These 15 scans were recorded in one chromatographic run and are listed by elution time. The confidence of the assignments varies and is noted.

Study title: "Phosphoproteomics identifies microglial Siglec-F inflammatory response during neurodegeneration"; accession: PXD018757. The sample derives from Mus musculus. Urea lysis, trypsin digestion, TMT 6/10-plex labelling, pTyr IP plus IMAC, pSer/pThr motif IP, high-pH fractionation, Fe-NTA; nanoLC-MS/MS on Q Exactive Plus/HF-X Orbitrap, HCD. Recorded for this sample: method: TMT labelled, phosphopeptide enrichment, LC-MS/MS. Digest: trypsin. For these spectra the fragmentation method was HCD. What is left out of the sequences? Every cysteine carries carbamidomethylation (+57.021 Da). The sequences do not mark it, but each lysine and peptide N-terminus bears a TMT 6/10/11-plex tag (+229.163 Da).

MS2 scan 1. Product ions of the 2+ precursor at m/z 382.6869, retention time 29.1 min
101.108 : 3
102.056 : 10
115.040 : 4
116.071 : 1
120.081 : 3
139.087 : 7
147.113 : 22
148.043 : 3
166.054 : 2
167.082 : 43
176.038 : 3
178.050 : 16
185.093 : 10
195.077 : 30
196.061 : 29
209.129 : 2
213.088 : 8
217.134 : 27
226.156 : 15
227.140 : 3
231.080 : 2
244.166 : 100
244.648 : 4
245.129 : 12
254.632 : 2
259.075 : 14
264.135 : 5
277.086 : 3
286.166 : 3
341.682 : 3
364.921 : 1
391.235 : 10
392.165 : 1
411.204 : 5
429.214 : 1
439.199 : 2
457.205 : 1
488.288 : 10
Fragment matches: no ion series assigned
Peptide call: unknown

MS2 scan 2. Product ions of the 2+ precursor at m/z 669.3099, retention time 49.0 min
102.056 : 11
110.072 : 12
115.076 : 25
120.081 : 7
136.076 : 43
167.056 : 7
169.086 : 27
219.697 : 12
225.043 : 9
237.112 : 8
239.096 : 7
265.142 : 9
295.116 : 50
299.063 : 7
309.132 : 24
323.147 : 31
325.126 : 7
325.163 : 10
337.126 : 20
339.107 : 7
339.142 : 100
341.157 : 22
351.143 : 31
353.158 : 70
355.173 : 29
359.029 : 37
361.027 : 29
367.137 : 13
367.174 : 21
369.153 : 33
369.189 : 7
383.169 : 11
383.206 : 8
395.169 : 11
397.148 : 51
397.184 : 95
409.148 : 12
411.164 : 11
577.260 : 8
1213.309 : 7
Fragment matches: 102.056 (immonium E) | 110.072 (immonium H) | 577.260 (y5)
Peptide call: S[Phospho]HLNEDTGR (prob. 45%) / none of these (prob. 55%)

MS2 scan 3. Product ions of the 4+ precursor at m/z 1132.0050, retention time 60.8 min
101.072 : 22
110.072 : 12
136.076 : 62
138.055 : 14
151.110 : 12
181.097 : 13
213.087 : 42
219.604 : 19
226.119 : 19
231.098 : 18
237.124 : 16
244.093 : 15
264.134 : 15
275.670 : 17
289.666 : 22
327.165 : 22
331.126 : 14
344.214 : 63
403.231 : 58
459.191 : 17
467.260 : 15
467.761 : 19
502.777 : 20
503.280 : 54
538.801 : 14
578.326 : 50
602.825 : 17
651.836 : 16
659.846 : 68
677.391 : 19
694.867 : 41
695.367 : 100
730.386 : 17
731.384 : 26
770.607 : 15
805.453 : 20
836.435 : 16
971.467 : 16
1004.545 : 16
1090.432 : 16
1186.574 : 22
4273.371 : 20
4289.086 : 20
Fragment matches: 101.072 (immonium Q) | 110.072 (immonium H) | 136.076 (immonium Y) | 289.666 (b3^2+) | 327.165 (int(PQT)) | 331.126 (int(SNE)) | 344.214 (b1) | 403.231 (b5^2+) | 467.260 (b6^2+) | 502.777 (b7^2+) | 578.326 (b3) | 677.391 (b4) | 694.867 (b11^2+) | 730.386 (b12^2+) | 805.453 (b5) | 1004.545 (b7)
Peptide call: NPHVQQAAQNAAM[Oxidation]GAAQGAM[Oxidation]NQPQTQYSAT[Phospho]PNYTYSNEM (prob. 10%) / NPHVQQAAQNAAM[Oxidation]GAAQGAM[Oxidation]NQPQTQYSATPNYTY[Phospho]SNEM (prob. 10%) / NPHVQQAAQNAAM[Oxidation]GAAQGAM[Oxidation]NQPQTQY[Phospho]SATPNYTYSNEM (prob. 10%) / NPHVQQAAQNAAM[Oxidation]GAAQGAM[Oxidation]NQPQTQYSATPNY[Phospho]TYSNEM (prob. 10%) / none of these (prob. 60%)
The site of the modification is ambiguous.

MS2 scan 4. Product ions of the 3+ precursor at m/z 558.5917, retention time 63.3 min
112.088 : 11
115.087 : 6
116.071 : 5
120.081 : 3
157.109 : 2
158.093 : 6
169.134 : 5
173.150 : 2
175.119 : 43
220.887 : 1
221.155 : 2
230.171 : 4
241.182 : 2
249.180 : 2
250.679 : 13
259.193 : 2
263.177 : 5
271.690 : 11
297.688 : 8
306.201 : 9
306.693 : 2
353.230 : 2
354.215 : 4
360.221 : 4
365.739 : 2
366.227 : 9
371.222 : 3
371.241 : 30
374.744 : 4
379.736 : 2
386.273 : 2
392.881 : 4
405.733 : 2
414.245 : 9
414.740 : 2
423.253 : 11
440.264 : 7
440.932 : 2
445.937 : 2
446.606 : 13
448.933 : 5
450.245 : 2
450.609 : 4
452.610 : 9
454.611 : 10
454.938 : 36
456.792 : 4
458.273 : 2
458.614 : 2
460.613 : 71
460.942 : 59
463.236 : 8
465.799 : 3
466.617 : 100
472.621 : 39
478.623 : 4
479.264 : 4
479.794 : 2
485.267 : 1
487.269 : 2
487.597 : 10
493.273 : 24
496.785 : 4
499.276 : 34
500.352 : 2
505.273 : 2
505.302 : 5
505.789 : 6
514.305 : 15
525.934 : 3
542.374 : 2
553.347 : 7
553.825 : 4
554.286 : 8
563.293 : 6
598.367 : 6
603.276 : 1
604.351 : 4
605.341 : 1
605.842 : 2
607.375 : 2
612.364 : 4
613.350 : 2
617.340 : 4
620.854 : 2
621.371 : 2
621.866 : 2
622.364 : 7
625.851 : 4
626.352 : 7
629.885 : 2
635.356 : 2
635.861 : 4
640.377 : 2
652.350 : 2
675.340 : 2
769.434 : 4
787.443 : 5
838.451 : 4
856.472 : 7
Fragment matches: no ion series assigned
Peptide call: no peptide assigned

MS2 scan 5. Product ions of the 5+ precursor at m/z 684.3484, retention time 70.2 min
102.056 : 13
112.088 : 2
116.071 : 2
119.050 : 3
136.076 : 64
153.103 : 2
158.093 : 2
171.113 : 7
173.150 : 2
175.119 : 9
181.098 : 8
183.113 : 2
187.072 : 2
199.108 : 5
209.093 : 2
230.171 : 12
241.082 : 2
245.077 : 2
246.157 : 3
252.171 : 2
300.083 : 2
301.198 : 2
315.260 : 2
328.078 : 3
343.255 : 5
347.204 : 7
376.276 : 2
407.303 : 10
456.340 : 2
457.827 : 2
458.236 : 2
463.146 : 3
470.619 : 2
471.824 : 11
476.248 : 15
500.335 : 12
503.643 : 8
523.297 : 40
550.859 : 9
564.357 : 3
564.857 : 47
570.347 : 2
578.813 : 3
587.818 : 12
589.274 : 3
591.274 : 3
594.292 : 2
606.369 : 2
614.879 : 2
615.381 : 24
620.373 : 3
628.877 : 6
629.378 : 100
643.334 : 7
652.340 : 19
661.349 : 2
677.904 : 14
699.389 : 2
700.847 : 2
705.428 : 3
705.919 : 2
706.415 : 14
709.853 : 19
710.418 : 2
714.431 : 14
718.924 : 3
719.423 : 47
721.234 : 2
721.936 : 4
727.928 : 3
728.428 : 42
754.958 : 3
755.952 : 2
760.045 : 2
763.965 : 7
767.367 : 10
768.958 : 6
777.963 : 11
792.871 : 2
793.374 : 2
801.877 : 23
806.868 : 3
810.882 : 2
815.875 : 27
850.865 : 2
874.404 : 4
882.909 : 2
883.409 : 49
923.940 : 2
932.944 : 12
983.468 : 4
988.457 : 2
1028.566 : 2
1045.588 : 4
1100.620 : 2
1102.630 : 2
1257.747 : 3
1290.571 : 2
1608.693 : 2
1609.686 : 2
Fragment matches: 102.056 (immonium E) | 112.088 (immonium R-17) | 136.076 (immonium Y) | 158.093 (y1-17) | 171.113 (int(PT-28)) | 175.119 (y1) | 181.098 (int(PT-18)) | 187.072 (int(EG)) | 199.108 (int(PT)) | 230.171 (whole tag) | 245.077 (int(DE)) | 246.157 (y2) | 315.260 (a1) | 343.255 (b1) | 347.204 (y3) | 407.303 (b3^2+) | 456.340 (b2) | 458.236 (y4-18) | 471.824 (b4^2+) | 476.248 (y4) | 500.335 (b5^2+) | 523.297 (y7^2+) | 564.857 (b6^2+) | 570.347 (int(PKD)) | 578.813 (y8-18^2+) | 587.818 (y8^2+) | 591.274 (y5) | 620.373 (b7-18^2+) | 629.378 (b7^2+) | 643.334 (y9-18^2+) | 652.340 (y9^2+) | 677.904 (b8^2+) | 699.389 (int(EPKD)) | 700.847 (y10-18^2+) | 709.853 (y10^2+) | 719.423 (b9-18^2+) | 728.428 (b9^2+) | 767.367 (y11^2+) | 768.958 (b10-18^2+) | 777.963 (b10^2+) | 801.877 (y12-98^2+) | 850.865 (y12^2+) | 883.409 (y13-98^2+) | 932.944 (y14-98^2+) | 983.468 (y15-98^2+) | 1028.566 (y7-17) | 1045.588 (y7) | 1257.747 (b7)
Peptide call: LLKEGEEPTVYS[Phospho]DDEEPKDETAR (prob. 99%)
Modified residues: phosphorylation on S12 | Chemical formula: C136[13C]12H237N31[15N]3O55P | Mass error: +6.2 ppm

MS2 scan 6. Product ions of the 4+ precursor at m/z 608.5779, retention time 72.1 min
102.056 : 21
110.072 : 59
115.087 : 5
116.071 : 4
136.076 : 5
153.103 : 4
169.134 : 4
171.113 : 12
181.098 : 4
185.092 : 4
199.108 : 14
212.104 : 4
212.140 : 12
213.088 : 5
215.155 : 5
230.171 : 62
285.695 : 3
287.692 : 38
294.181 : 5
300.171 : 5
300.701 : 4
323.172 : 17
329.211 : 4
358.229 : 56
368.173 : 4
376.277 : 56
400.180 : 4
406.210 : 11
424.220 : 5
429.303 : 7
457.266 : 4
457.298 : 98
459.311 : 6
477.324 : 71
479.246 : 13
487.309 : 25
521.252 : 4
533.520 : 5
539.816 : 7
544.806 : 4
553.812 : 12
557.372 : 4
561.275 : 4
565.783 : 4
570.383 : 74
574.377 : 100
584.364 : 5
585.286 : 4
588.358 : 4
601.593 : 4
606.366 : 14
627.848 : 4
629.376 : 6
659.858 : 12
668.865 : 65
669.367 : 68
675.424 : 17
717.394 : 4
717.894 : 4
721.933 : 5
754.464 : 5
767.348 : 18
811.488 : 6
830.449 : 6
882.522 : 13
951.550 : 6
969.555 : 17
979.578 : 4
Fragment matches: 110.072 (immonium H) | 171.113 (int(TP-28)) | 181.098 (int(TP-18)) | 185.092 (int(PS)) | 199.108 (int(TP)) | 230.171 (whole tag) | 287.692 (y3^2+) | 323.172 (int(PPQ)) | 329.211 (y4-18^2+) | 358.229 (b1) | 376.277 (y1) | 400.180 (int(PSGAS)) | 424.220 (int(PPQT)) | 429.303 (a2) | 457.298 (b2) | 459.311 (y2-18) | 477.324 (y2) | 544.806 (b9-18^2+) | 553.812 (b9^2+) | 570.383 (b3) | 574.377 (y3) | 668.865 (b11-98^2+) | 669.367 (b11-98^2+ M+1) | 675.424 (y4) | 717.394 (b12-98^2+) | 717.894 (b12-98^2+ M+1) | 754.464 (b5) | 811.488 (b6) | 882.522 (b7) | 951.550 (b8-18) | 969.555 (b8) | 979.578 (y7-18)
Peptide call: QVLPSGASHFT[Phospho]PPQTPTK (prob. 98%)
Modified residues: phosphorylation on T11 | Chemical formula: C101[13C]8H174N25[15N]2O33P | Mass error: +4.6 ppm

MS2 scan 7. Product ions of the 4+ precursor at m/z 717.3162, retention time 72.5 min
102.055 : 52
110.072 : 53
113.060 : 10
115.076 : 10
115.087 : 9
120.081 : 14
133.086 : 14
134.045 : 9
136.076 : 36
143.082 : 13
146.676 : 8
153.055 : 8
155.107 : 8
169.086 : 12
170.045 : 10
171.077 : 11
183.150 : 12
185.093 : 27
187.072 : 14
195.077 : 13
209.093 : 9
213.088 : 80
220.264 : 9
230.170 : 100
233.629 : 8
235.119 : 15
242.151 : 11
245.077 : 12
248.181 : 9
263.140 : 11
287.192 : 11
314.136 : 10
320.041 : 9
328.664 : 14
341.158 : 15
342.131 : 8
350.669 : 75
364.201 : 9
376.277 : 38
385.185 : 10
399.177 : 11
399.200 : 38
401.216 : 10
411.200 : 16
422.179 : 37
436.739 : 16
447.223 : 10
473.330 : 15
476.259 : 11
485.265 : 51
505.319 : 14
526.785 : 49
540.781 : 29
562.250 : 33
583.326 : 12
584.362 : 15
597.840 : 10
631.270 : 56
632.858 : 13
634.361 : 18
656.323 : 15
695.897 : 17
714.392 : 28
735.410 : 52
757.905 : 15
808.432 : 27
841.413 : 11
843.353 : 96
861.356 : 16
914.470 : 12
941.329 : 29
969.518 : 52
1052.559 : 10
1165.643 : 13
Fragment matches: 102.055 (immonium E) | 110.072 (immonium H) | 136.076 (immonium Y) | 185.093 (int(PD-28)) | 213.088 (int(PD)) | 230.170 (whole tag) | 235.119 (int(PH)) | 263.140 (int(YV)) | 287.192 (b1) | 314.136 (int(PDT)) | 376.277 (y1) | 436.739 (y5^2+) | 447.223 (b2) | 476.259 (y6-18^2+) | 485.265 (y6^2+) | 505.319 (y2) | 526.785 (y7-98^2+) | 562.250 (b3) | 583.326 (y8-98^2+) | 631.270 (b4-98) | 632.858 (y9-98^2+) | 634.361 (y3) | 714.392 (y10-98^2+) | 735.410 (y4) | 757.905 (y11-98^2+) | 808.432 (y12-98^2+) | 843.353 (b6-98) | 914.470 (y14-98^2+) | 941.329 (b6) | 969.518 (y6) | 1052.559 (y7-98) | 1165.643 (y8-98)
Peptide call: GCDS[Phospho]PDPDTSYVLT[Phospho]PHTEEK (prob. 99%)
Modified residues: phosphorylation on S4 and phosphorylation on T14 | Chemical formula: C110[13C]8H184N26[15N]2O48P2S | Mass error: +4.7 ppm

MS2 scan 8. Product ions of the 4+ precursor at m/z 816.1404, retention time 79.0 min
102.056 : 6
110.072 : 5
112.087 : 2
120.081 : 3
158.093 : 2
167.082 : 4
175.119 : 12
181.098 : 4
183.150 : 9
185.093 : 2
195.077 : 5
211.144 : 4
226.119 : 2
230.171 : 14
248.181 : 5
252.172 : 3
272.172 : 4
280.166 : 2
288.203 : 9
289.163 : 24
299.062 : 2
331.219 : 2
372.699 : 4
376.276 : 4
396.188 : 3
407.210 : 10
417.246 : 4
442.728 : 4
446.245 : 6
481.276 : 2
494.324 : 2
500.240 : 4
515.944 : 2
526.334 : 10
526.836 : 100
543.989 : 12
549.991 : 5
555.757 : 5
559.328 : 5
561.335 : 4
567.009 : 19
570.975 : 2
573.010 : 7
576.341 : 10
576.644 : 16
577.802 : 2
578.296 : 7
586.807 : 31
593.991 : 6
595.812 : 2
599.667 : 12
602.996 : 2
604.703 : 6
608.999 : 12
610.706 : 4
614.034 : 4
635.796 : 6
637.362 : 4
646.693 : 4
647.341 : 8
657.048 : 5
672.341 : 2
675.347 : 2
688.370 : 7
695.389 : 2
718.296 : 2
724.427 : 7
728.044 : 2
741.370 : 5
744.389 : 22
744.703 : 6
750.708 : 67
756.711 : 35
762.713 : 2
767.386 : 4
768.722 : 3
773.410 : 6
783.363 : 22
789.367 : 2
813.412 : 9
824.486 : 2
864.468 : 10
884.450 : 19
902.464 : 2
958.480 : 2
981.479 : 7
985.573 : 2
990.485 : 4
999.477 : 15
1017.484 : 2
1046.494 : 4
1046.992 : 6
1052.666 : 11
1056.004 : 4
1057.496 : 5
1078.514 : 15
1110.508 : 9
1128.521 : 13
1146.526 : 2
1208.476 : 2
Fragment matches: no ion series assigned
Peptide call: no peptide assigned

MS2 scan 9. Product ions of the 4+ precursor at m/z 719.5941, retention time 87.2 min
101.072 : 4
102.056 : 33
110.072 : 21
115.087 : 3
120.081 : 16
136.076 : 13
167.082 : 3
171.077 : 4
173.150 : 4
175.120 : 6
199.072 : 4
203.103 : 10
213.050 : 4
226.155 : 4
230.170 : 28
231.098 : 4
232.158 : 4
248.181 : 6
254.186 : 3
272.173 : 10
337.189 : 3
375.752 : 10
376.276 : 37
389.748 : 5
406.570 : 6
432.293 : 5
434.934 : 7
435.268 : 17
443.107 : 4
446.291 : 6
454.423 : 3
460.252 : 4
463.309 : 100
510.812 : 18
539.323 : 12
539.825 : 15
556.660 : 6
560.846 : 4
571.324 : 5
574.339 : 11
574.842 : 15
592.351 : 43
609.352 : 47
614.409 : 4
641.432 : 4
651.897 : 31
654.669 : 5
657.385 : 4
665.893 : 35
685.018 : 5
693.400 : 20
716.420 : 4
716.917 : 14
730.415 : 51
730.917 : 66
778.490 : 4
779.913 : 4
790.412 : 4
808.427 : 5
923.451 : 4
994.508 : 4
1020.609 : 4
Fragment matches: no ion series assigned
Peptide call: none found

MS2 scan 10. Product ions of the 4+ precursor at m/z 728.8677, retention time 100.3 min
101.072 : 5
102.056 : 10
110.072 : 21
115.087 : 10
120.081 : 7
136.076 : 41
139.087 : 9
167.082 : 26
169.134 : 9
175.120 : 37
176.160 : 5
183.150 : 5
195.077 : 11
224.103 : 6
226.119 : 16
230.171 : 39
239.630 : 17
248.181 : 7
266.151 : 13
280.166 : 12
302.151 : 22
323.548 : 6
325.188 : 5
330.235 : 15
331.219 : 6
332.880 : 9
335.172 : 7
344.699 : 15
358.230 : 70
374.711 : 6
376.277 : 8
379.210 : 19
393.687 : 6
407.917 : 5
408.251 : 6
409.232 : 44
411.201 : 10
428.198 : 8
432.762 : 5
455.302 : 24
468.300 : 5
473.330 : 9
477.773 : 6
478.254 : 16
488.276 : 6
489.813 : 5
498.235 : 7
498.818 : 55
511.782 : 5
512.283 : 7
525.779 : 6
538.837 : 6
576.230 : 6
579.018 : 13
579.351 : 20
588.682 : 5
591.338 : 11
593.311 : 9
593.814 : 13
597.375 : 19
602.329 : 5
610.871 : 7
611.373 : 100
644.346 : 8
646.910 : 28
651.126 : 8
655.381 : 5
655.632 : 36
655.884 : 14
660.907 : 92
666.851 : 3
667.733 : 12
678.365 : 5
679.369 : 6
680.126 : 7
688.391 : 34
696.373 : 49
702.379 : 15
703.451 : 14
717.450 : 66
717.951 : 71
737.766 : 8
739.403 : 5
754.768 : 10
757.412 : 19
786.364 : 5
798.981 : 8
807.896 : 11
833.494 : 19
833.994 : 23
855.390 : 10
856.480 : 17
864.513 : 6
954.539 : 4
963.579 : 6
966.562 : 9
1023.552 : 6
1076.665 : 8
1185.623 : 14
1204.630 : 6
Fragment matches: 102.056 (immonium E) | 110.072 (immonium H) | 136.076 (immonium Y) | 175.120 (y1) | 230.171 (whole tag) | 478.254 (b2) | 688.391 (b4) | 757.412 (b5-98) | 855.390 (b5) | 856.480 (b6-98)
Peptide call: M[Oxidation]TPLS[Phospho]VYPPGET[Phospho]HVGLADTRLPR (prob. 30%) / M[Oxidation]TPLS[Phospho]VYPPGETHVGLADT[Phospho]RLPR (prob. 20%) / M[Oxidation]TPLS[Phospho]VY[Phospho]PPGETHVGLADTRLPR (prob. 10%) / none of these (prob. 40%)
The site of the modification is ambiguous.

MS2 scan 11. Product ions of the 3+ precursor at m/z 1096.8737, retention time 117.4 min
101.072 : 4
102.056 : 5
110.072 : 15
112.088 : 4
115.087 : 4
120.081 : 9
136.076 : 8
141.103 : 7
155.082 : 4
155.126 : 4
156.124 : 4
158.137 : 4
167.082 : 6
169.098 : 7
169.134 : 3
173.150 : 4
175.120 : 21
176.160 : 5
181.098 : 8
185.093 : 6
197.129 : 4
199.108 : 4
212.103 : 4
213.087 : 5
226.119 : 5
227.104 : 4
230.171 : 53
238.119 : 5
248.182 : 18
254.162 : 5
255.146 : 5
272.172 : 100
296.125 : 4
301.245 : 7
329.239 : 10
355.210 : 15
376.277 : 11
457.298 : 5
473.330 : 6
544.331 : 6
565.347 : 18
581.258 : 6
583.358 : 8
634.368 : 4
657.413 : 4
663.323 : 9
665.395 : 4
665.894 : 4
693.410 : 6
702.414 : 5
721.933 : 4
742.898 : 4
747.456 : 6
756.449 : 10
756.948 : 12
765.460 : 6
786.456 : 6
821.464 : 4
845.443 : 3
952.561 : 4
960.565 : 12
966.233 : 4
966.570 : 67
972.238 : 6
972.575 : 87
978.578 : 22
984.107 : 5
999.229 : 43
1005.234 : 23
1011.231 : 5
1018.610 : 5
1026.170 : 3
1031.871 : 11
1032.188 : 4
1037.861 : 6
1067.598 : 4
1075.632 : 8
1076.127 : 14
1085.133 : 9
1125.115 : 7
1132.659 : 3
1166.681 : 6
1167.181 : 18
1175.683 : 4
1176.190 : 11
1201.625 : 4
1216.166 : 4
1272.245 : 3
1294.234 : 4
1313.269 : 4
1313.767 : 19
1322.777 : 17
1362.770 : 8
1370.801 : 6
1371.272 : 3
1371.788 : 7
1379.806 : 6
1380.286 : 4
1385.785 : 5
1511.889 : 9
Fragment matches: no ion series assigned
Peptide call: no confident match

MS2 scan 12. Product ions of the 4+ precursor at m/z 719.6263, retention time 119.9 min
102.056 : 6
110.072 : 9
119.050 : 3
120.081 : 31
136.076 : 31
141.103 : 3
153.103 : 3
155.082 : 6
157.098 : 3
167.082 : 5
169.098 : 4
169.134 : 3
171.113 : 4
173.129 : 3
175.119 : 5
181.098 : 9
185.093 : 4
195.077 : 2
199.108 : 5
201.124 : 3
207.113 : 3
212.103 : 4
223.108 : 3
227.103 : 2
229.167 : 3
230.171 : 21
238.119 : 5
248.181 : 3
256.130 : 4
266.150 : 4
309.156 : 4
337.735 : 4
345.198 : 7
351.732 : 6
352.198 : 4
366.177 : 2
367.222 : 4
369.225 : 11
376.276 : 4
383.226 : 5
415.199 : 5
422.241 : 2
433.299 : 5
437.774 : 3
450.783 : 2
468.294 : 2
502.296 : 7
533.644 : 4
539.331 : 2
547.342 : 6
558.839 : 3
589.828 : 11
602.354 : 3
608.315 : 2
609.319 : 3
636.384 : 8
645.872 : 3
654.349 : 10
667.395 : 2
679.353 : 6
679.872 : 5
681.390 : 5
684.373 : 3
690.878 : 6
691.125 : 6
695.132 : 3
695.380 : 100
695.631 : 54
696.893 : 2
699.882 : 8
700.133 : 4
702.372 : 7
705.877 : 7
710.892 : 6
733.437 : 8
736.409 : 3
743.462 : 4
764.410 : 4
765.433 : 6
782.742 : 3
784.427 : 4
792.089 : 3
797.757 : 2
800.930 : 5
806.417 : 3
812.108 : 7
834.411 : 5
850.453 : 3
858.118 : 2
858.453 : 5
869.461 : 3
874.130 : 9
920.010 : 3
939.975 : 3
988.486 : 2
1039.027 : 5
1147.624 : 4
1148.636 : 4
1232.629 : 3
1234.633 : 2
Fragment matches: no ion series assigned
Peptide call: unknown

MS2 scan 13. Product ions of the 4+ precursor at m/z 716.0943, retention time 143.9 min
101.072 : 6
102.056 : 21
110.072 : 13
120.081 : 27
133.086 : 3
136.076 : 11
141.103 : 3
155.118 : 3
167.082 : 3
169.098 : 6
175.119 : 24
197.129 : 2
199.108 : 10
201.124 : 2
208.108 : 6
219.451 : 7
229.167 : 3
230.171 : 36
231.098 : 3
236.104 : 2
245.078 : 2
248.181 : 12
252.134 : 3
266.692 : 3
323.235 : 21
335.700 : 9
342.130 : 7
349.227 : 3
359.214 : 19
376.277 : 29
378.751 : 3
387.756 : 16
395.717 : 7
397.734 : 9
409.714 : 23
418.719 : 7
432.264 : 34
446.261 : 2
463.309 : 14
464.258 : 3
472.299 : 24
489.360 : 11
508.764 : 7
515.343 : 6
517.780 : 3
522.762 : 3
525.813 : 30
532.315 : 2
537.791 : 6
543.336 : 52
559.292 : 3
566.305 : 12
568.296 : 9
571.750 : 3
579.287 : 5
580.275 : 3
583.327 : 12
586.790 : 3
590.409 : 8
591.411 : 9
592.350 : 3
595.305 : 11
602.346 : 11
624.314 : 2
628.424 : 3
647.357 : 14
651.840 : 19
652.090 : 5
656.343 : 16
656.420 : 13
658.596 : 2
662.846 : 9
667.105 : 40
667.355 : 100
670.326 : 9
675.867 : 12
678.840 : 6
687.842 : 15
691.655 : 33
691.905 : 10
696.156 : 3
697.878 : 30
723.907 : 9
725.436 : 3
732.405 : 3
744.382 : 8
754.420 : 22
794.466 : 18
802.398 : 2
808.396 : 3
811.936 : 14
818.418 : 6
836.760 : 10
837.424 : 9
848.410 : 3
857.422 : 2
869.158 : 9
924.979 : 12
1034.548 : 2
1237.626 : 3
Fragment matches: no ion series assigned
Peptide call: unidentified

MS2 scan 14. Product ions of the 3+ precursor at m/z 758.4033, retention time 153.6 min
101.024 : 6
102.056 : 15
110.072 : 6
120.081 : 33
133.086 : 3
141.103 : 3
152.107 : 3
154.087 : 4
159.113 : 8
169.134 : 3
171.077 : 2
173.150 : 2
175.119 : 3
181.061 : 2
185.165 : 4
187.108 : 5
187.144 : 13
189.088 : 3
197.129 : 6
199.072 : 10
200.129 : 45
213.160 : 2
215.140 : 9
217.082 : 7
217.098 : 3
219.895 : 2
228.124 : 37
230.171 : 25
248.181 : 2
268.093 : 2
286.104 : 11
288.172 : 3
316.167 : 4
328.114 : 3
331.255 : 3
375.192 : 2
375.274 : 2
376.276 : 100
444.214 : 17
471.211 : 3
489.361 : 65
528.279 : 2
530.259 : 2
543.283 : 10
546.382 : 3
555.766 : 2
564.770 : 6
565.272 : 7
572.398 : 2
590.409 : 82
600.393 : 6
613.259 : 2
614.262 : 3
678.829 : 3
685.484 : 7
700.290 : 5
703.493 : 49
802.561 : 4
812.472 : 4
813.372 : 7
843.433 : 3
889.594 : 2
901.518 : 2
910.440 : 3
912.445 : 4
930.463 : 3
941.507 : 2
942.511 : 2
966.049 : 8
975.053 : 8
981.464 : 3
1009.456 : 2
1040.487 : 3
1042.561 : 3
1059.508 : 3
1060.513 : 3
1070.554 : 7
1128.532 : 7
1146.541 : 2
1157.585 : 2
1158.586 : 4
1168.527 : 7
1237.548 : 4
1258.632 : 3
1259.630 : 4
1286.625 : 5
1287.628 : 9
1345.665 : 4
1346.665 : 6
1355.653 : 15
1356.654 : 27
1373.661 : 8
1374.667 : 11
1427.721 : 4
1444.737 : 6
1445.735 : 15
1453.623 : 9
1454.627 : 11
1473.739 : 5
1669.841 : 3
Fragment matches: no ion series assigned
Peptide call: not identified

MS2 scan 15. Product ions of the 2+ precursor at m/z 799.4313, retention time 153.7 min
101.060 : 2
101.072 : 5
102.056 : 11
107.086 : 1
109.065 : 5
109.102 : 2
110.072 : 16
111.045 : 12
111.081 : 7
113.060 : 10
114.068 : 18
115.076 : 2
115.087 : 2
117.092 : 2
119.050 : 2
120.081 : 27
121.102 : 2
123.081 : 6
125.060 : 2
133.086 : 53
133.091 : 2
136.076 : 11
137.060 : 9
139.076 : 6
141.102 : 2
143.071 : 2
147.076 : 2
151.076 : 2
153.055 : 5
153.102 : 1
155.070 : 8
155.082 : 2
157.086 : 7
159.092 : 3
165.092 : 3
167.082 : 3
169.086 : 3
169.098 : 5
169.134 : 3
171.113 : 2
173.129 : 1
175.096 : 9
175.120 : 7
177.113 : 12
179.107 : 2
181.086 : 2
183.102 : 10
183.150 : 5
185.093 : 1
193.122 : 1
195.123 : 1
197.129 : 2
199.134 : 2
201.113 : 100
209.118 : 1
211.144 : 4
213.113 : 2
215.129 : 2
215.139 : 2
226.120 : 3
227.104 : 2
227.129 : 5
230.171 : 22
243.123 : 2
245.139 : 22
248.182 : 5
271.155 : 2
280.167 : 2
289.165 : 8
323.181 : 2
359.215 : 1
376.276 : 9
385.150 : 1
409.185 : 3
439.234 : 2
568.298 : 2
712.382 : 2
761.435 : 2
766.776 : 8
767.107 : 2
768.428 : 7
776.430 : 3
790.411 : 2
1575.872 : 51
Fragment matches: no ion series assigned
Peptide call: unassigned